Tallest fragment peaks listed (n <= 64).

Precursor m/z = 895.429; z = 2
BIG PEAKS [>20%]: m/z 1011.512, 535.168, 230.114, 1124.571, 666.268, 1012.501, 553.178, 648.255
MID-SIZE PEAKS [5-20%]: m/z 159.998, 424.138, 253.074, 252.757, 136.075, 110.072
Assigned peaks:
666.268	y5
230.114	b3
1124.571	b11
648.255	y5-H2O
Proposed peptide: ATGALLPC[Carbamidomethyl]SRPC[Carbamidomethyl]PM[Oxidation]SR
ID confidence: 60%
Not ruled out: anything else [40%]

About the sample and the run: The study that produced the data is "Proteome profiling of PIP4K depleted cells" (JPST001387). In terms of species, the sample is from Homo sapiens. Recorded for this sample: strain: U2OS; material: cells. Proteins were subjected to digestion with trypsin. Instrument = Q Exactive.